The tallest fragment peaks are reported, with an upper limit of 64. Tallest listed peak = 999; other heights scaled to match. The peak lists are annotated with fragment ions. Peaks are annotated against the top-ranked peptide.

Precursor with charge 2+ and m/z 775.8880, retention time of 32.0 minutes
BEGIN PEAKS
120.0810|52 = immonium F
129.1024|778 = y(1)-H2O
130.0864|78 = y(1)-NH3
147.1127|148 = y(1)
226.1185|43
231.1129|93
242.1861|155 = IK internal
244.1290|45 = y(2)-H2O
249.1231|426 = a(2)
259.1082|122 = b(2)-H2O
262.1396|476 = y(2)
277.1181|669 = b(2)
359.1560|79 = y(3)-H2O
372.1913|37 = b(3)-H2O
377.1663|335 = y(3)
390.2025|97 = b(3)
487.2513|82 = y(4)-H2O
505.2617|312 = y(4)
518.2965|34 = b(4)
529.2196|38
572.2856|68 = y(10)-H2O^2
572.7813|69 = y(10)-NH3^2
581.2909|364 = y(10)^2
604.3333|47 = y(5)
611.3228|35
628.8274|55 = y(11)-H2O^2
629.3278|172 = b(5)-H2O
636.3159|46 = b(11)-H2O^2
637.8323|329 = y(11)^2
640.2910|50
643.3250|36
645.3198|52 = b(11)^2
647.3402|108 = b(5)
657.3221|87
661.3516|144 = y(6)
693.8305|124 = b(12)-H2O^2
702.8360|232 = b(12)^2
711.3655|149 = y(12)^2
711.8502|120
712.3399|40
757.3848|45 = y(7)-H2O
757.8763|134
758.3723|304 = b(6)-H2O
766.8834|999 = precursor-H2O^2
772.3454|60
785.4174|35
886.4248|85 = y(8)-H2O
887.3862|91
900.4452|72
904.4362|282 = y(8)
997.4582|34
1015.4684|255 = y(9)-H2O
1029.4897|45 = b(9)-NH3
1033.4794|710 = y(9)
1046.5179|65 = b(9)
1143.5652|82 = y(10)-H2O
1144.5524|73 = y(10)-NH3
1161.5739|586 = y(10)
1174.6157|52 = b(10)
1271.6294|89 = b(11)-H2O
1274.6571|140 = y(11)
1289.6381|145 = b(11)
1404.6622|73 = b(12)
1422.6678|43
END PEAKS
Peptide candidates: {"EFIKEENGVKDDK": "99%"}
PTMs: none; Molecular formula: C67H107N17O25; Theoretical neutral mass: 1549.7624 Da; Precursor error: -0.6 ppm; Backbone bonds with an ion: 11 of 12; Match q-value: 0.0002; Organism: Segatella baroniae; Neutral mass: 1549.761 Da; Order taken from the database: E6-N7

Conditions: Sample source (organism): Segatella baroniae B14. The sample: strain: B14; material: cells; medium: M2-B. Digest: trypsin. The instrument in this experiment was Q Exactive HF; ions were fragmented by HCD.